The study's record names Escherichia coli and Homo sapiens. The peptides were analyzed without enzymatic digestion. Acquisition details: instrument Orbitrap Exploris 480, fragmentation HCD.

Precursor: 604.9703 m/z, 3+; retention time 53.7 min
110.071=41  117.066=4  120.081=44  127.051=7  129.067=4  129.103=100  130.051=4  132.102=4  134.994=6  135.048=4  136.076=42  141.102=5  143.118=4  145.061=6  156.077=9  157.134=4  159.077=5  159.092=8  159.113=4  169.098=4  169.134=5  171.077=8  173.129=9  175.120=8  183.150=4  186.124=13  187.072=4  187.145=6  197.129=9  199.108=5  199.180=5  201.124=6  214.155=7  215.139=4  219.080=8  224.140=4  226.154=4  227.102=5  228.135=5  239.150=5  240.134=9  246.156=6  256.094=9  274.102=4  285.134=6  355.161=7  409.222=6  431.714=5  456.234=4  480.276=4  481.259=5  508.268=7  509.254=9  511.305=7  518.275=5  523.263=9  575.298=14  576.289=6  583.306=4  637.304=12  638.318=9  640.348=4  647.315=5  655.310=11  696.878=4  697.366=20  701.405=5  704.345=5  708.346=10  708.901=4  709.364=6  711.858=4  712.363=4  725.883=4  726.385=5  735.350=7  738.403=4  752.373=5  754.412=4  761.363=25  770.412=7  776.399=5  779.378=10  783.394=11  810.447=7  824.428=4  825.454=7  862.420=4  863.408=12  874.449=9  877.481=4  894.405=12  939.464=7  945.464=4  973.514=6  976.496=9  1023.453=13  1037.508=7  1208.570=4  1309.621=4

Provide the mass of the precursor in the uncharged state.
Mass (neutral) 1811.889 Da, computed as (m/z − 1.00728) × 3.

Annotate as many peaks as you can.
117.066 a2+ | 120.081 F immonium | 127.051 b2-H2O+ | 136.076 Y immonium | 145.061 b2+ | 201.124 y2-CH4SO+ | 256.094 b3-H2O+ | 274.102 b3+ | 518.275 y4+ | 575.298 y5+ | 583.306 y10++ | 640.348 y6-CH4SO+ | 696.878 y12++ | 697.366 y7-CH4SO+ | 704.345 y6+ | 738.403 y13-CH4SO++ | 761.363 y7+ | 770.412 y13++ | 776.399 b7+ | 810.447 y8-CH4SO+ | 874.449 y8+ | 939.464 b8+ | 973.514 y9-CH4SO+ | 1037.508 y9+

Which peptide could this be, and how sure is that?
GSEFVQKYLGEGPRM[+15.9949]V (confidence 0.99)
Probable co-eluting peptide: QLFHPEQLITGKEDAANNYAR, 4+, precursor 604.56. Ions: 175.120 y1+ | 246.156 y2+ | 409.222 y3+ | 523.263 y4+ | 637.304 y5+ | 708.346 y6+ | 752.373 b6+ | 779.378 y7+ | 894.405 y8+ | 1023.453 y9+ | 1208.570 y11+ | 1309.621 y12+